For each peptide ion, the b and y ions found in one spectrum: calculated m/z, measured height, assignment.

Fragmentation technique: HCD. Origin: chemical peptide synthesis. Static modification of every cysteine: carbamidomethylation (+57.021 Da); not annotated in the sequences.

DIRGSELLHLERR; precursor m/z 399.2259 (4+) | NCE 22
166.114 : 28 (y2++)
175.119 : 28 (y1)
237.473 : 55 (y5+++)
275.168 : 83 (y6+++)
287.177 : 55 (y4++)
312.863 : 194 (y7+++)
329.661 : 83 (b6++)
355.706 : 638 (y5++)
385.219 : 28 (b3)
386.203 : 55 (b7++)
412.248 : 999 (y6++)
455.928 : 611 (y11+++)
468.791 : 583 (y7++)
493.623 : 83 (y12+++)
511.275 : 28 (b9++)
529.273 : 83 (b5)
533.312 : 139 (y8++)
658.315 : 333 (b6)
771.400 : 111 (b7)

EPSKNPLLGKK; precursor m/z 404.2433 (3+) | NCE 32
147.113 : 130 (y1)
223.160 : 40 (y4++)
275.208 : 130 (y2)
328.229 : 80 (y6++)
332.229 : 360 (y3)
445.313 : 999 (y4)
492.814 : 20 (y9++)
532.809 : 20 (b10++)
558.397 : 90 (y5)
655.450 : 60 (y6)
769.493 : 20 (y7)

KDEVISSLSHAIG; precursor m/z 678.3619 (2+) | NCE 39
189.123 : 111 (y2)
244.129 : 832 (b2)
260.160 : 111 (y3)
373.172 : 333 (b3)
397.219 : 500 (y4)
472.240 : 416 (b4)
480.256 : 111 (b9++)
484.251 : 416 (y5)
548.785 : 749 (b10++)
584.304 : 472 (b11++)
585.324 : 361 (b5)
597.336 : 194 (y6)
672.356 : 194 (b6)
684.367 : 111 (y7)
759.388 : 222 (b7)
771.400 : 250 (y8)
872.472 : 250 (b8)
884.484 : 194 (y9)
959.504 : 999 (b9)
1227.622 : 139 (y12)

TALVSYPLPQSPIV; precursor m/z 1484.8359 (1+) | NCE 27
286.176 : 30 (b3)
328.223 : 70 (y3)
385.245 : 30 (b4)
415.255 : 130 (y4)
472.277 : 20 (b5)
635.340 : 70 (b6)
640.366 : 999 (y6)
732.393 : 40 (b7)
753.451 : 10 (y7)
845.477 : 40 (b8)
850.503 : 609 (y8)
1013.567 : 140 (y9)
1070.588 : 20 (b10)
1100.599 : 60 (y10)
1157.620 : 60 (b11)

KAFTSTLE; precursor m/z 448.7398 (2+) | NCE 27
148.060 : 999 (y1)
200.139 : 10 (b2)
261.145 : 230 (y2)
347.208 : 50 (b3)
362.192 : 10 (y3)
535.287 : 40 (b5)
636.335 : 470 (b6)
749.419 : 370 (b7)

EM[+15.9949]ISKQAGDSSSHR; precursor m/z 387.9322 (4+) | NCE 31
156.593 : 97 (y2++)
175.119 : 833 (y1)
200.109 : 250 (y3++)
243.625 : 208 (y4++)
277.085 : 42 (b2)
287.141 : 624 (y5++)
312.178 : 611 (y2)
344.654 : 208 (y6++)
358.176 : 55 (y10+++)
373.165 : 444 (y7++)
387.187 : 97 (y11+++)
399.210 : 999 (y3)
408.683 : 305 (y8++)
486.242 : 833 (y4)
536.760 : 55 (y10++)
573.274 : 846 (y5)
580.276 : 347 (y11++)
688.301 : 305 (y6)
745.322 : 402 (y7)
816.359 : 250 (y8)
944.418 : 69 (y9)

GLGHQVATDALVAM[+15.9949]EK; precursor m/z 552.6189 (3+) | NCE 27
147.113 : 13 (y1)
171.113 : 27 (b2)
276.155 : 40 (y2)
297.152 : 93 (y5++)
332.182 : 40 (b7++)
353.694 : 67 (y6++)
365.193 : 13 (b4)
382.706 : 40 (b8++)
423.191 : 93 (y3)
440.220 : 280 (b9++)
475.738 : 280 (b10++)
493.252 : 40 (b5)
494.228 : 639 (y4)
497.250 : 13 (y9++)
532.280 : 93 (b11++)
581.814 : 27 (b12++)
592.320 : 107 (b6)
593.296 : 999 (y5)
663.357 : 160 (b7)
706.380 : 346 (y6)
743.372 : 27 (y14++)
764.405 : 53 (b8)
777.417 : 133 (y7)
879.432 : 146 (b9)
892.444 : 120 (y8)
950.469 : 440 (b10)
993.492 : 67 (y9)
1063.553 : 133 (b11)

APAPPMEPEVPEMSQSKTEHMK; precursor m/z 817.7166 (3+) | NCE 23
147.113 : 200 (y1)
169.097 : 899 (b2)
240.134 : 500 (b3)
278.153 : 200 (y2)
337.187 : 400 (b4)
565.280 : 200 (b6)
603.784 : 300 (y10++)
645.302 : 200 (y5)
694.323 : 400 (b7)
716.832 : 500 (y12++)
879.413 : 799 (y15++)
920.418 : 200 (b9)
943.935 : 200 (y16++)
1009.455 : 200 (y17++)
1019.487 : 500 (b10)
1057.981 : 999 (y18++)
1075.520 : 300 (y9)
1087.498 : 200 (b20++)
1106.508 : 899 (y19++)
1142.026 : 699 (y20++)
1432.656 : 200 (y12)

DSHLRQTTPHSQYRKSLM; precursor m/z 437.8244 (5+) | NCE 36
150.058 : 999 (y1)
203.066 : 90 (b2)
263.142 : 60 (y2)
305.159 : 90 (b5++)
340.125 : 150 (b3)
350.174 : 20 (y3)
383.866 : 30 (y9+++)
391.863 : 50 (b10+++)
399.221 : 90 (y6++)
416.217 : 140 (y10+++)
419.712 : 150 (b7++)
463.250 : 60 (y7++)
470.236 : 300 (b8++)
478.269 : 60 (y4)
506.766 : 380 (y8++)
518.762 : 40 (b9++)
575.295 : 250 (y9++)
587.292 : 30 (b10++)
609.310 : 60 (b5)
615.997 : 80 (y15+++)
623.822 : 140 (y10++)
641.658 : 40 (b16+++)
797.434 : 60 (y6)
925.492 : 30 (y7)
939.464 : 50 (b8)
1012.524 : 60 (y8)

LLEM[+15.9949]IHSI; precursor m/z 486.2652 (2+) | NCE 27
110.071 : 20 (Imm-H)
132.102 : 40 (y1)
219.134 : 70 (y2)
227.175 : 330 (b2)
356.193 : 160 (y3)
373.181 : 20 (y6++)
377.202 : 10 (b6++)
420.718 : 40 (b7++)
429.723 : 150 (y7++)
469.277 : 90 (y4)
503.253 : 30 (b4)
616.312 : 170 (y5)
745.355 : 999 (y6)
753.396 : 20 (b6)
840.428 : 40 (b7)
858.439 : 380 (y7)